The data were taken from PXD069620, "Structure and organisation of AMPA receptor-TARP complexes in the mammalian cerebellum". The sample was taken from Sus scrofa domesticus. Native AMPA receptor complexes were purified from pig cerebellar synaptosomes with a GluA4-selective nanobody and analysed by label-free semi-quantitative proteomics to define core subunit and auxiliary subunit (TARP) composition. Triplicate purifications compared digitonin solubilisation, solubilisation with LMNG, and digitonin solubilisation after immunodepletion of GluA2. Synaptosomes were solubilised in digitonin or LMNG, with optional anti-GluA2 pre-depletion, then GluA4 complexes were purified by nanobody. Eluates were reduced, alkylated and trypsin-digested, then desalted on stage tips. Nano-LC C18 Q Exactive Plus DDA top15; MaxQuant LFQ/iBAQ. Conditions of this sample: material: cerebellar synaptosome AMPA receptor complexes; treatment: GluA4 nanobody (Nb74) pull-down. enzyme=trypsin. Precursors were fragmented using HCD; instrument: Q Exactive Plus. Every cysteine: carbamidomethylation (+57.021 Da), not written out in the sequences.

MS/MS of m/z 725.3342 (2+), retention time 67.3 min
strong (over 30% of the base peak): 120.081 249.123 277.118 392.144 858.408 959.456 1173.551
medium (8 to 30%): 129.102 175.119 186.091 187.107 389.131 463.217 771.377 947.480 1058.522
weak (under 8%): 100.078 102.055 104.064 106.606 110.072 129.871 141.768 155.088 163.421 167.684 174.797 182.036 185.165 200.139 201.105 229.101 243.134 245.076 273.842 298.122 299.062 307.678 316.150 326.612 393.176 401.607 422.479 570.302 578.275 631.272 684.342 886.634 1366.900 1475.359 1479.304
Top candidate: FEDVTSSNTFFR 0.99
PTMs: none | Elemental formula: C65H92N16O22 | Monoisotopic mass: 1448.6572 Da | Precursor mass error: -2.3 ppm | Intensity explained: 72% | Backbone bonds with an ion: 8 of 11 | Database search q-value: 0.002 | Source protein: Synaptic vesicle glycoprotein 2A (SV2A, F1SDF9) | Position in protein: 536-547 | Precursor neutral mass: 1448.654 Da | Stretches of unproven order: F1-E2, T9-F11
Assignments: 102.055 -> imm(E), 120.081 -> imm(F), 175.119 -> y1, 245.076 -> ED internal, 249.123 -> a2, 277.118 -> b2, 316.150 -> DVT internal, 392.144 -> b3, 570.302 -> y4, 578.275 -> y10-H2O++, 684.342 -> y5, 771.377 -> y6, 858.408 -> y7, 959.456 -> y8, 1058.522 -> y9, 1173.551 -> y10